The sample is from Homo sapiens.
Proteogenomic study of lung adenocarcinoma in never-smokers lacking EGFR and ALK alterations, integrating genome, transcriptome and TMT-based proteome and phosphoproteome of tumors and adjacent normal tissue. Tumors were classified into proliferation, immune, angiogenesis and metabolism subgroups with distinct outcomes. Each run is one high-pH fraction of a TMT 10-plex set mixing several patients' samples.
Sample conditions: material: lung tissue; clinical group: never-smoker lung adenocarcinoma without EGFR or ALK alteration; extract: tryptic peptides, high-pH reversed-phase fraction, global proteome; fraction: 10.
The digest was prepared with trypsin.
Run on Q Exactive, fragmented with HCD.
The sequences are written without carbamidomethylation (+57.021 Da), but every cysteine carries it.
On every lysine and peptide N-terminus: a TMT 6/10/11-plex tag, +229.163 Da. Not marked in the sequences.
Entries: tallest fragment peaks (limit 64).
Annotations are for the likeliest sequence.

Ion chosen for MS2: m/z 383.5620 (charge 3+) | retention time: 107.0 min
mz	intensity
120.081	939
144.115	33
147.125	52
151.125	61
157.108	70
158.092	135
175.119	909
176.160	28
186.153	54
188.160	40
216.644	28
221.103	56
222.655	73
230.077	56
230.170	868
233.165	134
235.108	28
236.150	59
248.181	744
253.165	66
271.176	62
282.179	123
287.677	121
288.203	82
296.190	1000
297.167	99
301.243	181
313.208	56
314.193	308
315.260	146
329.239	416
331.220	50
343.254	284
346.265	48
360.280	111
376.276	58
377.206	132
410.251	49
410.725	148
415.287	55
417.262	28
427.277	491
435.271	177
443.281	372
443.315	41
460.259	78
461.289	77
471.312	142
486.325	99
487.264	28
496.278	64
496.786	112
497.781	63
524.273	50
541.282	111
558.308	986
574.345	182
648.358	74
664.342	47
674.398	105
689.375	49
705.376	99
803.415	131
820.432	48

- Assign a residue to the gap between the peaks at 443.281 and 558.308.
  Observed 115.027, residue mass 115.027, matched to aspartate (D).

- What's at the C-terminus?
  Arginine [R].

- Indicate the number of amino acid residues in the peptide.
  Peptide length = 7 residues.

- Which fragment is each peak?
  y1 175.119, y2 331.220, y3(2+) 222.655, y4(2+) 296.190, y6(2+) 410.725, b1 329.239, b2 443.281, b3 558.308, b4 705.376, y1-H2O 157.108, y1-NH3 158.092, y2-H2O 313.208, y2-NH3 314.193, y3-NH3 427.277, y4-NH3 574.345, y4-NH3(2+) 287.677, y5-NH3 689.375, y6-NH3 803.415, b3-NH3 541.282, a1 301.243, a2 415.287, int(ND) 230.077, int(FLR) 417.262, immonium F 120.081, intact tag 230.170

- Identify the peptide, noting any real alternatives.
  VNDFLRR
Certainty: 0.99

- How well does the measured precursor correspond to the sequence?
  The error is -2.0 ppm, given a calculated m/z of 383.5628.

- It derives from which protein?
  Histone acetyltransferase p300 (EP300, Q09472), residues 1306 to 1312 (not unique: other genes encoding it, 1).

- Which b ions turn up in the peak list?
  b1, b2, b3 and b4.